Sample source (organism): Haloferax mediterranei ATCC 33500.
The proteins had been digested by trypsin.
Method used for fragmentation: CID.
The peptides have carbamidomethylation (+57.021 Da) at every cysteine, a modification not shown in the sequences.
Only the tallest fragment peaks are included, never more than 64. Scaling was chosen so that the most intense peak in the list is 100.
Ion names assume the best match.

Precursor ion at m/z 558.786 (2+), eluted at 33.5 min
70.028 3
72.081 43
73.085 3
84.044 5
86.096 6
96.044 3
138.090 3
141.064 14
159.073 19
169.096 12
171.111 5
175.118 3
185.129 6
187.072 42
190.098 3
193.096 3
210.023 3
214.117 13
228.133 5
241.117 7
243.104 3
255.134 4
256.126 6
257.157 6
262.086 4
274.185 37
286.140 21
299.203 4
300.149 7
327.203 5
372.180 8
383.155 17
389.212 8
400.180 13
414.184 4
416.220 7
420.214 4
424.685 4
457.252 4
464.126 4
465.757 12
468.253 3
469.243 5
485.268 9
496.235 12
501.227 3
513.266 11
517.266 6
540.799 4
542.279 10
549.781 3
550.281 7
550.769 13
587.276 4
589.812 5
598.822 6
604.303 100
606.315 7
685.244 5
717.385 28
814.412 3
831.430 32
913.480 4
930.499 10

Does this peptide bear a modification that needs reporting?
The answer is no.

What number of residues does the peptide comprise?
10 residues long.

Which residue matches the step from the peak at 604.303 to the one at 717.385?
The difference is 113.082, which corresponds to leucine or isoleucine (L/I), residue mass 113.084.

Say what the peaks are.
604.30: y5, 72.08: imm V, 187.07: b2, 274.19: y2, 831.43: y7, 717.39: y6, 286.14: b3, 159.07: a2, 383.16: b4-NH3, 400.18: b4, 214.12: int(VN), 496.24: b5-NH3, 465.76: y8^2, 513.27: b5, 930.50: y8, 485.27: a5, 372.18: y3-NH3, 389.21: y3, 550.28: precursor-NH3^2, 416.22: y7^2, 517.27: y4, 257.16: y2-NH3, 86.10: imm L/I, 228.13: int(NI), 84.04: imm E-H2O, 327.20: int(VNI), 913.48: y8-NH3, 587.28: y5-NH3, 73.09: imm V iso1, 175.12: y1, 814.41: y7-NH3, 549.78: precursor-H2O^2

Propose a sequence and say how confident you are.
GEVNISQDVR (confident, 99%)

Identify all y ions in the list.
y1, y2, y3, y4, y5, y6, y7 and y8.

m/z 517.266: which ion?
m/z 517.266: y4, the last 4 residues (QDVR), charge 1+.

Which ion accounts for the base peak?
The ion y5 gives the peak at m/z 604.303; it corresponds to the last 5 residues (SQDVR), charge 1+.

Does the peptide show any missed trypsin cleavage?
None were missed.